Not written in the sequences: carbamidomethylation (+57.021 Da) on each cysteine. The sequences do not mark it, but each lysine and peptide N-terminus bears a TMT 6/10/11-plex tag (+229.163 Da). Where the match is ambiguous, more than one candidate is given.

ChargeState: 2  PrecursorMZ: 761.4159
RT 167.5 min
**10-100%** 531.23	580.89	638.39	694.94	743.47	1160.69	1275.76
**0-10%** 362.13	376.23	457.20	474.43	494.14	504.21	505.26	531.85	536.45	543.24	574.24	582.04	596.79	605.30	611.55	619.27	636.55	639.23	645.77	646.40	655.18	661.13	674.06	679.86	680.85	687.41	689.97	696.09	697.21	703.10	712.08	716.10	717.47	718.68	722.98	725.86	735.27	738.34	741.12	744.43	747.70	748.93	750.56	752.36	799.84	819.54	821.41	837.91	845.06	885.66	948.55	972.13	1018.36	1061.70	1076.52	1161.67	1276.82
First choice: LTFEVELVDID
Match probability: 90%
Also possible: none
Modified residues: only the fixed ones
Formula: C67[13C]4H113N12[15N]O23
Calculated monoisotopic mass: 1520.8177 Da
Mass error: -0.3 ppm
Intensity explained: 16%
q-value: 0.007
Protein match: Peptidyl-prolyl cis-trans isomerase FKBP3 (FKBP3, Q00688)
Residues: 214-224
Species: Homo sapiens
Neutral mass: 1520.817 Da
Residues the ladder does not order: L1-V5, I10-D11
Assigned peaks:
ion	m/z
y3	362.13
p-H2O 2+	752.36
b5	819.54
b6	948.55
b7	1061.70
b8	1160.69
b9	1275.76
b9 isotope	1276.82

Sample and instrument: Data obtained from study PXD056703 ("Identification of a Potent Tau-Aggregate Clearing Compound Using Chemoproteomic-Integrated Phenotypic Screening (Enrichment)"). The sample was obtained from Homo sapiens. Live SH-SY5Y cells treated with probe (5 µM) ± competitor (25 µM) 30 min; lysis, CuAAC click to biotin-azide, MeOH/CHCl3 precipitation, reduction/alkylation, streptavidin enrichment, on-bead trypsin digestion, TMT labelling, fractionation; Orbitrap Fusion Lumos. Experimental condition: strain: SH-SY5Y; material: cell lysate; extract: streptavidin enrichment of probe-labelled proteins. Proteolytic enzyme: trypsin. Spectra were recorded on Orbitrap Fusion Lumos using CID fragmentation. Fragment m/z values are accurate only to about 0.5.